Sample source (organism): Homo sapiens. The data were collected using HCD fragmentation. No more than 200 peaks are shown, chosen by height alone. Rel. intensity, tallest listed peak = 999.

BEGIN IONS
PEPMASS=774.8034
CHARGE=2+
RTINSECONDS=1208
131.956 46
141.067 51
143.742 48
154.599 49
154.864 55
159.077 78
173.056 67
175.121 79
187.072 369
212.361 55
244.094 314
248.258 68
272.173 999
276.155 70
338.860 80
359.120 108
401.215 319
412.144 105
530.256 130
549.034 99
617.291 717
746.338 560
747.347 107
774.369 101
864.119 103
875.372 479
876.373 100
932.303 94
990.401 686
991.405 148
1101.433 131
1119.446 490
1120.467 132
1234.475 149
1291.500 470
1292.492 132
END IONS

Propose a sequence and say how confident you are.
ADAGDEDEESEEPR
Certainty: 0.99

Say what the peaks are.
159.077  a_2
173.056  internal-GD
175.121  y_1
187.072  b_2
244.094  internal-DAG
272.173  y_2
359.120  internal-DAGD
401.215  y_3
412.144  b_5-18
530.256  y_4
617.291  y_5
746.338  y_6
747.347  y_6 isotope
875.372  y_7
876.373  y_7 isotope
932.303  b_9
990.401  y_8
991.405  y_8 isotope
1101.433  y_9-18
1119.446  y_9
1234.475  y_10
1291.500  y_11

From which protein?
Opioid growth factor receptor (OGFR, Q9NZT2), residues 36 to 49.